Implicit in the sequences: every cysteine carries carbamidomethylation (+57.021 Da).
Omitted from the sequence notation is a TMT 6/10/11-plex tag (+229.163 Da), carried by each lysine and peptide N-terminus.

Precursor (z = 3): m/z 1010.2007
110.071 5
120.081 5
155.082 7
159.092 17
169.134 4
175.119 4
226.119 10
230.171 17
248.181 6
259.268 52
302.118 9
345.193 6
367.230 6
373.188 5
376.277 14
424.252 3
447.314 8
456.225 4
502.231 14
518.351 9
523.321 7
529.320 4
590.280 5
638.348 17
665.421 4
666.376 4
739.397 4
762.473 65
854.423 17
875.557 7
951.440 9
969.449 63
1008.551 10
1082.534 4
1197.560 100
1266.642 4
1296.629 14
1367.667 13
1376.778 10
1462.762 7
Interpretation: HGVDTN(deam)DIDVAWVPGAFEIPFAAK (0.99)
PTMs: deamidation on N6
Formula: C135[13C]8H212N30[15N]2O40
Error: +1.8 ppm
Bonds covered: 18 of 23
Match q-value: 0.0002
Protein match: 6,7-dimethyl-8-ribityllumazine synthase (ribH, P11998)
Organism: Bacillus subtilis
Order not fixed by the main ion series: W12-V13, P14-E18
Identified fragments: {"1197.560": "b9", "762.473": "y5", "969.449": "b7", "159.092": "imm(W)", "854.423": "b6", "638.348": "b4", "230.171": "intact tag", "502.231": "internal PGAFE", "1296.629": "b10", "376.277": "y1", "1367.667": "b11", "1376.778": "y11", "226.119": "internal PGA", "518.351": "y3", "951.440": "b7-18", "447.314": "y2", "523.321": "b3", "155.082": "internal PG", "875.557": "y6", "367.230": "b1", "110.071": "imm(H)", "590.280": "b9-18(2+)", "120.081": "imm(F)", "373.188": "internal PGAF", "739.397": "b5", "665.421": "y4", "1082.534": "b8", "424.252": "b2"}

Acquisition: Species of origin: Bacillus subtilis PY79. Recorded for this sample: strain: PY79; material: mature spores; extract: high pH reversed-phase peptide fraction; fraction: 5. The digesting enzyme was trypsin. MS used: Orbitrap Fusion.